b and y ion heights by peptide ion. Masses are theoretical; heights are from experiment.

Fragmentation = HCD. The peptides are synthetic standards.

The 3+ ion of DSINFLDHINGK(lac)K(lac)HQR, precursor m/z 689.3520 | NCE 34
#1 ion at 175.1190, 33 [y1]
#2 ion at 203.0663, 32 [b2]
#3 ion at 220.6219, 3 [y3++]
#4 ion at 303.1775, 21 [y2]
#5 ion at 316.1503, 8 [b3]
#6 ion at 430.1932, 10 [b4]
#7 ion at 440.2365, 32 [y3]
#8 ion at 449.2487, 6 [y6++]
#9 ion at 506.2701, 3 [y7++]
#10 ion at 562.8122, 6 [y8++]
#11 ion at 577.2617, 7 [b5]
#12 ion at 631.3416, 63 [y9++]
#13 ion at 640.3525, 26 [y4]
#14 ion at 688.8551, 32 [y10++]
#15 ion at 745.3972, 42 [y11++]
#16 ion at 818.9313, 43 [y12++]
#17 ion at 840.4686, 10 [y5]
#18 ion at 875.9528, 91 [y13++]
#19 ion at 882.4392, 6 [b14++]
#20 ion at 897.4901, 41 [y6]
#21 ion at 932.4948, 15 [y14++]
#22 ion at 942.4316, 3 [b8]
#23 ion at 1011.5330, 100 [y7]
#24 ion at 1124.6171, 41 [y8]
#25 ion at 1261.6760, 14 [y9]
#26 ion at 1376.7029, 14 [y10]
#27 ion at 1489.7870, 4 [y11]

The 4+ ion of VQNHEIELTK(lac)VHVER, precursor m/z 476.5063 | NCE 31
#1 ion at 175.1190, 88 [y1]
#2 ion at 228.1343, 32 [b2]
#3 ion at 240.1217, 10 [b4++]
#4 ion at 270.6481, 32 [y4++]
#5 ion at 304.1616, 20 [y2]
#6 ion at 304.6430, 2 [b5++]
#7 ion at 314.1785, 8 [y7+++]
#8 ion at 320.1823, 14 [y5++]
#9 ion at 342.1772, 2 [b3]
#10 ion at 351.8732, 1 [y8+++]
#11 ion at 403.2299, 73 [y3]
#12 ion at 420.2403, 24 [y6++]
#13 ion at 470.7642, 67 [y7++]
#14 ion at 479.2361, 5 [b4]
#15 ion at 521.2826, 40 [y12+++]
#16 ion at 527.3062, 17 [y8++]
#17 ion at 540.2889, 100 [y4]
#18 ion at 559.2969, 66 [y13+++]
#19 ion at 591.8275, 32 [y9++]
#20 ion at 601.9831, 15 [y14+++]
#21 ion at 608.2787, 23 [b5]
#22 ion at 639.3573, 63 [y5]
#23 ion at 648.3695, 29 [y10++]
#24 ion at 682.3644, 1 [b11++]
#25 ion at 712.8908, 9 [y11++]
#26 ion at 721.3628, 15 [b6]
#27 ion at 781.4203, 7 [y12++]
#28 ion at 839.4734, 39 [y6]
#29 ion at 850.4053, 7 [b7]
#30 ion at 940.5211, 16 [y7]
#31 ion at 963.4894, 4 [b8]
#32 ion at 1053.6051, 10 [y8]
#33 ion at 1182.6477, 6 [y9]
#34 ion at 1424.7744, 2 [y11]

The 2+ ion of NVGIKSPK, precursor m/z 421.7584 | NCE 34
#1 ion at 147.1128, 59 [y1]
#2 ion at 214.1186, 46 [b2]
#3 ion at 271.1401, 46 [b3]
#4 ion at 384.2242, 8 [b4]
#5 ion at 459.2926, 69 [y4]
#6 ion at 572.3766, 13 [y5]
#7 ion at 599.3511, 30 [b6]
#8 ion at 629.3981, 100 [y6]

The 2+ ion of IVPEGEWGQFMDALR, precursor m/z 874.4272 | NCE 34
#1 ion at 175.1190, 32 [y1]
#2 ion at 213.1598, 12 [b2]
#3 ion at 288.2030, 7 [y2]
#4 ion at 310.2125, 4 [b3]
#5 ion at 359.2401, 49 [y3]
#6 ion at 474.2671, 14 [y4]
#7 ion at 562.2713, 2 [y9++]
#8 ion at 605.3076, 17 [y5]
#9 ion at 752.3760, 37 [y6]
#10 ion at 768.3510, 35 [y13++]
#11 ion at 817.8852, 2 [y14++]
#12 ion at 880.4346, 17 [y7]
#13 ion at 937.4560, 100 [y8]
#14 ion at 1123.5353, 84 [y9]
#15 ion at 1143.5470, 1 [b10]
#16 ion at 1252.5779, 13 [y10]
#17 ion at 1309.5994, 81 [y11]
#18 ion at 1438.6420, 26 [y12]
#19 ion at 1535.6947, 43 [y13]

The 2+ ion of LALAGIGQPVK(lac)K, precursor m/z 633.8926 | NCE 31
#1 ion at 147.1128, 57 [y1]
#2 ion at 185.1284, 100 [b2]
#3 ion at 298.2125, 49 [b3]
#4 ion at 347.2289, 29 [y2]
#5 ion at 364.7187, 1 [y6++]
#6 ion at 369.2496, 10 [b4]
#7 ion at 426.2711, 32 [b5]
#8 ion at 446.2973, 3 [y3]
#9 ion at 449.7715, 2 [y8++]
#10 ion at 485.2900, 6 [y9++]
#11 ion at 539.3552, 5 [b6]
#12 ion at 541.8320, 3 [y10++]
#13 ion at 543.3501, 79 [y4]
#14 ion at 577.3506, 1 [y11++]
#15 ion at 596.3766, 3 [b7]
#16 ion at 671.4086, 4 [y5]
#17 ion at 724.4352, 6 [b8]
#18 ion at 728.4301, 72 [y6]
#19 ion at 841.5142, 17 [y7]
#20 ion at 898.5356, 76 [y8]
#21 ion at 920.5564, 1 [b10]
#22 ion at 969.5728, 43 [y9]
#23 ion at 1082.6569, 9 [y10]
#24 ion at 1153.6940, 6 [y11]

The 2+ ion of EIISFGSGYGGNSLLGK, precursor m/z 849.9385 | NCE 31
#1 ion at 147.1128, 16 [y1]
#2 ion at 204.1343, 37 [y2]
#3 ion at 243.1339, 100 [b2]
#4 ion at 317.2183, 29 [y3]
#5 ion at 356.2180, 22 [b3]
#6 ion at 430.3024, 4 [y4]
#7 ion at 443.2500, 7 [b4]
#8 ion at 517.3344, 14 [y5]
#9 ion at 555.2829, 7 [y12++]
#10 ion at 590.3184, 1 [b5]
#11 ion at 628.8171, 1 [y13++]
#12 ion at 631.3774, 1 [y6]
#13 ion at 647.3399, 1 [b6]
#14 ion at 672.3331, 4 [y14++]
#15 ion at 688.3988, 9 [y7]
#16 ion at 734.3719, 3 [b7]
#17 ion at 745.4203, 36 [y8]
#18 ion at 791.3934, 3 [b8]
#19 ion at 908.4836, 11 [y9]
#20 ion at 965.5051, 27 [y10]
#21 ion at 1011.4782, 1 [b10]
#22 ion at 1052.5371, 26 [y11]
#23 ion at 1109.5586, 52 [y12]
#24 ion at 1182.5426, 1 [b12]
#25 ion at 1256.6270, 30 [y13]
#26 ion at 1269.5746, 1 [b13]
#27 ion at 1343.6591, 46 [y14]
#28 ion at 1456.7430, 8 [y15]

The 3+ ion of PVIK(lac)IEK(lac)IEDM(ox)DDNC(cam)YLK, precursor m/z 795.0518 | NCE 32
#1 ion at 147.1128, 100 [y1]
#2 ion at 197.1284, 70 [b2]
#3 ion at 260.1969, 78 [y2]
#4 ion at 310.2125, 29 [b3]
#5 ion at 423.2602, 71 [y3]
#6 ion at 476.7893, 6 [b7++]
#7 ion at 623.4127, 75 [b5]
#8 ion at 752.4553, 87 [b6]
#9 ion at 812.3607, 19 [y6]
#10 ion at 843.9108, 7 [b13++]
#11 ion at 952.5714, 100 [b7]
#12 ion at 980.9476, 3 [b15++]
#13 ion at 1065.6554, 31 [b8]
#14 ion at 1119.0212, 23 [b17++]
#15 ion at 1194.6980, 67 [b9]
#16 ion at 1309.7250, 9 [b10]

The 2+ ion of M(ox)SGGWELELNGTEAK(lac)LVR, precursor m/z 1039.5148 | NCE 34
#1 ion at 175.1190, 32 [y1]
#2 ion at 235.0747, 22 [b2]
#3 ion at 274.1874, 9 [y2]
#4 ion at 292.0962, 6 [b3]
#5 ion at 349.1176, 20 [b4]
#6 ion at 387.2714, 16 [y3]
#7 ion at 535.1970, 14 [b5]
#8 ion at 587.3875, 11 [y4]
#9 ion at 658.4246, 26 [y5]
#10 ion at 664.2396, 14 [b6]
#11 ion at 777.3236, 8 [b7]
#12 ion at 787.4672, 13 [y6]
#13 ion at 888.5149, 13 [y7]
#14 ion at 906.3662, 6 [b8]
#15 ion at 945.5364, 63 [y8]
#16 ion at 1019.4503, 2 [b9]
#17 ion at 1059.5793, 93 [y9]
#18 ion at 1172.6633, 100 [y10]
#19 ion at 1301.7059, 93 [y11]
#20 ion at 1414.7900, 80 [y12]
#21 ion at 1543.8326, 52 [y13]
#22 ion at 1729.9119, 8 [y14]
#23 ion at 1786.9333, 7 [y15]
#24 ion at 1843.9548, 4 [y16]
#25 ion at 1930.9869, 2 [y17]

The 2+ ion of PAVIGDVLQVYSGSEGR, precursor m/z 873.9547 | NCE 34
#1 ion at 169.0972, 91 [b2]
#2 ion at 175.1190, 12 [y1]
#3 ion at 232.1404, 11 [y2]
#4 ion at 268.1656, 83 [b3]
#5 ion at 361.1830, 2 [y3]
#6 ion at 381.2496, 11 [b4]
#7 ion at 438.2711, 4 [b5]
#8 ion at 448.2150, 2 [y4]
#9 ion at 505.2365, 7 [y5]
#10 ion at 553.2980, 22 [b6]
#11 ion at 592.2686, 15 [y6]
#12 ion at 652.3665, 8 [b7]
#13 ion at 755.3318, 33 [y7]
#14 ion at 765.4505, 2 [b8]
#15 ion at 854.4003, 29 [y8]
#16 ion at 893.5091, 3 [b9]
#17 ion at 982.4589, 40 [y9]
#18 ion at 1095.5430, 56 [y10]
#19 ion at 1194.6113, 32 [y11]
#20 ion at 1309.6383, 22 [y12]
#21 ion at 1366.6598, 100 [y13]
#22 ion at 1479.7438, 52 [y14]
#23 ion at 1578.8123, 12 [y15]
#24 ion at 1649.8494, 6 [y16]

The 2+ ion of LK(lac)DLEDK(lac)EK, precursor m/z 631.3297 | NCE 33
#1 ion at 147.1128, 11 [y1]
#2 ion at 276.1554, 7 [y2]
#3 ion at 314.2074, 23 [b2]
#4 ion at 429.2344, 17 [b3]
#5 ion at 476.2715, 13 [y3]
#6 ion at 574.7877, 10 [y8++]
#7 ion at 591.2985, 17 [y4]
#8 ion at 720.3410, 18 [y5]
#9 ion at 833.4251, 30 [y6]
#10 ion at 948.4520, 100 [y7]
#11 ion at 1148.5681, 27 [y8]

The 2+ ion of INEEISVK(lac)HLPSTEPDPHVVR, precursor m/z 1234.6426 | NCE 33
#1 ion at 175.1190, 7 [y1]
#2 ion at 228.1343, 3 [b2]
#3 ion at 274.1874, 1 [y2]
#4 ion at 357.1768, 4 [b3]
#5 ion at 373.2558, 2 [y3]
#6 ion at 486.2195, 9 [b4]
#7 ion at 599.3035, 2 [b5]
#8 ion at 607.3674, 100 [y5]
#9 ion at 686.3356, 3 [b6]
#10 ion at 785.4039, 2 [b7]
#11 ion at 819.4471, 7 [y7]
#12 ion at 842.4443, 2 [y14++]
#13 ion at 948.4897, 1 [y8]
#14 ion at 985.5201, 4 [b8]
#15 ion at 1049.5375, 2 [y9]
#16 ion at 1122.5790, 14 [b9]
#17 ion at 1136.5695, 2 [y10]
#18 ion at 1233.6222, 54 [y11]
#19 ion at 1235.6631, 14 [b10]
#20 ion at 1346.7063, 13 [y12]
#21 ion at 1483.7653, 15 [y13]
#22 ion at 1683.8813, 8 [y14]
#23 ion at 1861.9178, 7 [b16]
#24 ion at 1869.9817, 2 [y16]

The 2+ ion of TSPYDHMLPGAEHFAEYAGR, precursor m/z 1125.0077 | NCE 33
#1 ion at 175.1190, 2 [y1]
#2 ion at 232.1404, 2 [y2]
#3 ion at 303.1775, 2 [y3]
#4 ion at 466.2408, 7 [y4]
#5 ion at 564.2300, 1 [b5]
#6 ion at 595.2834, 2 [y5]
#7 ion at 652.8046, 3 [y12++]
#8 ion at 666.3206, 4 [y6]
#9 ion at 701.2889, 9 [b6]
#10 ion at 709.3466, 1 [y13++]
#11 ion at 774.8668, 1 [y14++]
#12 ion at 813.3890, 4 [y7]
#13 ion at 832.3294, 15 [b7]
#14 ion at 843.3963, 6 [y15++]
#15 ion at 900.9097, 3 [y16++]
#16 ion at 945.4135, 11 [b8]
#17 ion at 950.4479, 9 [y8]
#18 ion at 1030.9678, 9 [y18++]
#19 ion at 1074.4838, 2 [y19++]
#20 ion at 1079.4905, 4 [y9]
#21 ion at 1150.5276, 3 [y10]
#22 ion at 1207.5491, 8 [y11]
#23 ion at 1299.5674, 1 [b12]
#24 ion at 1304.6018, 100 [y12]
#25 ion at 1417.6859, 29 [y13]
#26 ion at 1548.7263, 15 [y14]
#27 ion at 1685.7853, 4 [y15]
#28 ion at 1800.8123, 2 [y16]
#29 ion at 1963.8756, 1 [y17]